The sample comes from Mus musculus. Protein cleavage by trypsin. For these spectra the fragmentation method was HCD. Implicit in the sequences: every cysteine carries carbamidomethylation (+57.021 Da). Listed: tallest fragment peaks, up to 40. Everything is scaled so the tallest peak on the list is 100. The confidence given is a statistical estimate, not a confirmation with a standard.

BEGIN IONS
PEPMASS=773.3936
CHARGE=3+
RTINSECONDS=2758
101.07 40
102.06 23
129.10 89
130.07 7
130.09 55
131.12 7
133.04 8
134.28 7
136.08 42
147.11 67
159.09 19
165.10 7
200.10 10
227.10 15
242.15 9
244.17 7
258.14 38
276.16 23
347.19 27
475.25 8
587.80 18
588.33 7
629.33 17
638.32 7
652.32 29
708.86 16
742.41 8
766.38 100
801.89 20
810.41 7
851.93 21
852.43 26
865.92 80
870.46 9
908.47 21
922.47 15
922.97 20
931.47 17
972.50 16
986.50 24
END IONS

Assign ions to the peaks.
* 147.11 = y(1)
* 276.16 = y(2)
* 347.19 = y(3)
* 475.25 = y(4)
* 588.33 = y(5)
* 587.80 = b(10)++
* 652.32 = b(11)++
* 708.86 = b(12)++
* 766.38 = b(13)++
* 801.89 = b(14)++
* 865.92 = b(15)++
* 922.47 = b(16)++
* 986.50 = b(17)++
* 129.10 = y(1)-H2O
* 130.09 = y(1)-NH3
* 258.14 = y(2)-H2O
* 165.10 = y(3)-H2O++
* 742.41 = b(6)-H2O
* 931.47 = b(8)-NH3
* 200.10 = internal AQ
* 227.10 = internal PE
* 242.15 = internal QL
* 101.07 = Q immonium
* 102.06 = E immonium
* 136.08 = Y immonium
* 922.97 = b(16)++ M+1

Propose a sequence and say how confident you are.
GRVRQYTSPEEIDAQLQAEK (confident, 99%)

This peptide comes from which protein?
28 kDa heat- and acid-stable phosphoprotein (Pdap1, Q3UHX2), residues 12 to 31.

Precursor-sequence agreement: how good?
Expected m/z 773.3960; deviation -3.1 ppm.

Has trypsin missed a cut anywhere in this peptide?
The missed-cleavage count is 2, with no cut after R2 and R4.

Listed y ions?
y1, y2, y3, y4 and y5.